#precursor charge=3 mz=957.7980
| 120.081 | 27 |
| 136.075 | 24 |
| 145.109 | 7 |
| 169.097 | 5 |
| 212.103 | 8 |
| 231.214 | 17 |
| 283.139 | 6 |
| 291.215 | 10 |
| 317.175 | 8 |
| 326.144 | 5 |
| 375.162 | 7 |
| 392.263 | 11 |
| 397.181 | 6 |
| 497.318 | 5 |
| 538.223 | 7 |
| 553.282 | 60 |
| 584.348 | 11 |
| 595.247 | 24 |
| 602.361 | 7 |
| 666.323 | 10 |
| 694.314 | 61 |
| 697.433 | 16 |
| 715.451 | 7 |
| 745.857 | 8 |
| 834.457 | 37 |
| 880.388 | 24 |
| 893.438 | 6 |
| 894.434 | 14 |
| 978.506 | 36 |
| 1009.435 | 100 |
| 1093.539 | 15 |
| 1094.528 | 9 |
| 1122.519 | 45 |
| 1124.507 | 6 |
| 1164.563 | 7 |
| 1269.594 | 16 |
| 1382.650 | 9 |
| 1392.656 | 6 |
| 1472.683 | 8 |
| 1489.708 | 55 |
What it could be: {"(+144.10)-DDYGVWELFLPNNADGSPAIPHGSR": "50%", "(+144.10)-DDYGVWEIFLPNNADGSPAIPHGSR": "50%"}
I/L variants: identical fragment masses.
Precursor neutral mass: 2870.372 Da
Peak assignments under the best match: 120.08: imm F; 136.08: imm Y; 145.11: tag ion; 169.10: int(PA); 212.10: int(PN); 326.14: int(PNN); 375.16: b2+; 397.18: int(PNNA); 538.22: b3+; 553.28: y5+; 595.25: b4+; 666.32: a5+; 694.31: b5+; 834.46: y8+; 880.39: b6+; 978.51: y10+; 1009.44: b7+; 1093.54: y11+; 1094.53: a8+; 1122.52: b8+; 1164.56: y12+; 1269.59: b9+; 1392.66: y14+; 1472.68: y15-NH3+; 1489.71: y15+

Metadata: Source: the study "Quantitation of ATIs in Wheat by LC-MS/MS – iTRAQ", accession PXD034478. The study's record names Triticum aestivum and Triticum turgidum subsp. durum. Flour extracted with 50% 1-propanol/Tris/DTT (total extractable protein), acetone precipitation, trypsin digestion, iTRAQ 4-plex labelling, high-pH RP fractionation into 12 fractions, nanoLC on PepMap C18 with Q Exactive HF DDA. Experimental condition: material: wholemeal flour (grain); extract: total extractable protein (50% 1-propanol, Tris-HCl, DTT), tryptic peptides; itraq mix: control cultivar (114, 116) and ATI-silenced line (115, 117). Enzymatic digestion was performed using trypsin. MS/MS acquired on Q Exactive HF.